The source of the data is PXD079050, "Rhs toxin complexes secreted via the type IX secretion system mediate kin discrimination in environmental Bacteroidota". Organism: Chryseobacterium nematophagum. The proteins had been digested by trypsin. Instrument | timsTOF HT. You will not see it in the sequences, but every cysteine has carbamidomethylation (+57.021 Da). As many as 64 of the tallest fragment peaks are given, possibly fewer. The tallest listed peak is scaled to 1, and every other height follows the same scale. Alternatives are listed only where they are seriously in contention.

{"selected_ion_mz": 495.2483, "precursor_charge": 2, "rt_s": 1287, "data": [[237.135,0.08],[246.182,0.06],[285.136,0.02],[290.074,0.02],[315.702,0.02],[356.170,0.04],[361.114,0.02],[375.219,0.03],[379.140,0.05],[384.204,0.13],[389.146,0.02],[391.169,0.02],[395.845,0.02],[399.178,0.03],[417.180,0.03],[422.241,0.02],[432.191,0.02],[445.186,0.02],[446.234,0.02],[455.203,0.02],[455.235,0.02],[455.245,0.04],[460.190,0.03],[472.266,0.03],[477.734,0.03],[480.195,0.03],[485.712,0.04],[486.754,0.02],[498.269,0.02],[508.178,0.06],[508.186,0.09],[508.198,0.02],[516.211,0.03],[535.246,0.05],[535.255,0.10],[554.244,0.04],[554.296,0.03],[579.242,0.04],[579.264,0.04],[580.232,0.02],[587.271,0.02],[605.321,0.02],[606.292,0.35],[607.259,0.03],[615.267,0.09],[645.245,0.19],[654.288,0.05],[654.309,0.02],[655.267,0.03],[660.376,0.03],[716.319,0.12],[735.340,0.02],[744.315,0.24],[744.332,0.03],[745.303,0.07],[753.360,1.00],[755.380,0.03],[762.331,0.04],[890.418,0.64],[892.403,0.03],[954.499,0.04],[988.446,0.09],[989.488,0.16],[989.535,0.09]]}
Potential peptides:
1) VHFACEVK [99%]
Modified residues: only the fixed ones; Bond coverage: 6 of 7; Observed mass: 988.482 Da
Assignments: 237.135 = b2, 246.182 = y2, 285.136 = int. HF, 356.170 = int. HFA, 384.204 = b3, 455.245 = b4, 460.190 = int. ACEV, 508.186 = int. FACE, 535.255 = y4, 606.292 = y5, 615.267 = b5, 716.319 = a6, 744.315 = b6, 753.360 = y6, 890.418 = y7, 989.488 = parent